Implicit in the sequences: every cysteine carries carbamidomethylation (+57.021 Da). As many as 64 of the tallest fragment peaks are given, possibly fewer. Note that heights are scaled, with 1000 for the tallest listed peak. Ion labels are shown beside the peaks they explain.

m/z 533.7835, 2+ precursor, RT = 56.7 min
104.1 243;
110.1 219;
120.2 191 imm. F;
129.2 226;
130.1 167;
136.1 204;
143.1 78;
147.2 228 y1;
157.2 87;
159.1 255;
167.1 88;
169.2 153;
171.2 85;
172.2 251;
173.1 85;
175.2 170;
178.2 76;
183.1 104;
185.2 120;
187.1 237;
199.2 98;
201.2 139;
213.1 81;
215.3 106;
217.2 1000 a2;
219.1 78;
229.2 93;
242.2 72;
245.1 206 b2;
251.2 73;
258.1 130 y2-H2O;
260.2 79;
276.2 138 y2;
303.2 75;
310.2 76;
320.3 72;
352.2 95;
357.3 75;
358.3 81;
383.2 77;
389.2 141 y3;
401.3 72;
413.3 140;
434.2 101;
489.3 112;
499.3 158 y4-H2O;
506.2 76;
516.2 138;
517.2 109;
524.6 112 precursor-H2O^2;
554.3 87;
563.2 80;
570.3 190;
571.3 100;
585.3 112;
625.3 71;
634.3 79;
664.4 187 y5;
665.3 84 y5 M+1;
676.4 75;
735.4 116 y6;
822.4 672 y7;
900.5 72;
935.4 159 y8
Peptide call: MLSAFQLEK, probability 99%
PTMs: none
Elemental formula: C48H79N11O14S
Theoretical neutral mass: 1065.5529 Da
Precursor mass error: -0.4 ppm
Matched intensity: 38%
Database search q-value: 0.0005
Stretches of unproven order: F5-Q6

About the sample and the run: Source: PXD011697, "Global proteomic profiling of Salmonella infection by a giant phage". The analysed material came from Salmonella phage SPN3US. Experimental condition: material: cells; medium: M9CA medium with glucose. The proteins were cleaved with trypsin. The measurements were made on Orbitrap Fusion Lumos. Expect fragment mass errors of up to 0.5 m/z.